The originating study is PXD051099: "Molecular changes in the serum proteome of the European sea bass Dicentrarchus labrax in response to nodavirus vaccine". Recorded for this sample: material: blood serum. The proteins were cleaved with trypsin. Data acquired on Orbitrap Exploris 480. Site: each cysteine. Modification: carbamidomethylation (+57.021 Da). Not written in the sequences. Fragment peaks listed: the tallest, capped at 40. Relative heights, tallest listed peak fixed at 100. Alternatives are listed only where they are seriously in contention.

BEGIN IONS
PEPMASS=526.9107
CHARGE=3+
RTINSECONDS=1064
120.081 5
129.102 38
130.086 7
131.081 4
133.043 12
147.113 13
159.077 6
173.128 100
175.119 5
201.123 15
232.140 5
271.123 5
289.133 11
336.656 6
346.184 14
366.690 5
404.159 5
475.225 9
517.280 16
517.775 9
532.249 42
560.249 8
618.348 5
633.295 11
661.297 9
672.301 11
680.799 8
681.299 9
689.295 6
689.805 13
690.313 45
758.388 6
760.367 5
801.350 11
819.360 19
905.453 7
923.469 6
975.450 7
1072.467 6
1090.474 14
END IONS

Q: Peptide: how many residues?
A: Its length is 15 residues.

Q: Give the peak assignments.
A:
  175.12 y1 +R
  232.14 y2 +G
  346.18 y3 +N
  475.23 y4 +E
  532.25 y5 +G
  633.30 y6 +T
  690.31 y7 +G
  819.36 y8 +E
  975.45 y10 +GV
  1090.47 y11 +N(+0.98)
  689.81 y13^2 +CK
  201.12 b2 +SI
  661.30 b6
  760.37 b7 +V
  672.30 y7-H2O
  336.66 y7-H2O^2
  801.35 y8-H2O
  1072.47 y11-H2O
  680.80 y13-H2O^2
  173.13 a2
  131.08 GT-CO internal
  159.08 GT internal
  289.13 CK internal
  404.16 CKN(+0.98) internal
  133.04 C(cam) immonium
  681.30 y13-H2O^2 13C

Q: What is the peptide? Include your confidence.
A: {"SICKN(+0.98)GVEGTGENGR": 0.98}

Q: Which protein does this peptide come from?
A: Integrin beta (LOC127368572, A0A8P4KS23), residues 414 to 428.

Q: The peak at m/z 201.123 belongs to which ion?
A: For m/z 201.123, the assignment is b2: the first 2 residues (SI), charge 1+.

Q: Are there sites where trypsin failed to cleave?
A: 1, after K4.